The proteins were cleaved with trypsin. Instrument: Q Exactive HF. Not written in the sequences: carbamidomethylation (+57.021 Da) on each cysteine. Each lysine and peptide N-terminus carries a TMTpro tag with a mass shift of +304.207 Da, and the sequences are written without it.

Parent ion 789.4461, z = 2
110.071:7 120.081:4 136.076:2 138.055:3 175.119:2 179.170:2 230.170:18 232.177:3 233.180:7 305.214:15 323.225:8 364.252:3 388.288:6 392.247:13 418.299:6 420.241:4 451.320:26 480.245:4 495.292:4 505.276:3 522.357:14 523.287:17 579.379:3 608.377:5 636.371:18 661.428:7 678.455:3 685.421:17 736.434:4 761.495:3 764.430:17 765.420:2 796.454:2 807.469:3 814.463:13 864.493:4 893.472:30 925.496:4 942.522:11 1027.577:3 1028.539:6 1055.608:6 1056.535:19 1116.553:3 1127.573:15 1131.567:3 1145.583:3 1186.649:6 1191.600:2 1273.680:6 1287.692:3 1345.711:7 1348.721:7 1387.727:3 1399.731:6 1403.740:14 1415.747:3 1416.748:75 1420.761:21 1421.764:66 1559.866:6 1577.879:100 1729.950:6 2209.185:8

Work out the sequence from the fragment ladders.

Charge 2+ and m/z 789.4461 put the neutral mass of the precursor at 1576.878 Da.

y ions: C-terminus first, starting mass water plus a proton (19.018):
y1 451.320: +432.302 = K(+304.21)
y2 522.357: +71.037 = A
y3 685.421: +163.064 = Y
y4 814.463: +129.042 = E
y5 942.522: +128.059 = Q
y6 1055.608: +113.086 = L/I
y7 1186.649: +131.041 = M
Spacing between the final y ion and MH+: 391.24 = S with the terminal +304.21

Here is the b series, read from the N-terminus and starting from a proton (1.007):
b1 392.247: +391.240 = S with the terminal +304.21
b2 523.287: +131.040 = M
b3 636.371: +113.084 = L/I
b4 764.430: +128.059 = Q
b5 893.472: +129.042 = E
b6 1056.535: +163.063 = Y
b7 1127.573: +71.038 = A
The last b ion falls 432.30 short of MH+ minus water, which corresponds to K(+304.21)

Peptide match SMLQEYAK; calc. mass 1576.878 Da. The ladders do not distinguish L from I.

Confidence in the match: confident
Peak identities: {"imm. Y": 136.076, "whole tag": 305.214, "a1+": 364.252, "b1+": 392.247, "y1+": 451.320, "a2+": 495.292, "b2-H2O+": 505.276, "y2+": 522.357, "b2+": 523.287, "a3+": 608.377, "b3+": 636.371, "y3+": 685.421, "a4+": 736.434, "b4+": 764.430, "y4-H2O+": 796.454, "y4+": 814.463, "b5+": 893.472, "y5-NH3+": 925.496, "y5+": 942.522, "a6+": 1028.539, "y6+": 1055.608, "b6+": 1056.535, "b7+": 1127.573, "y7+": 1186.649, "precursor+": 1577.879}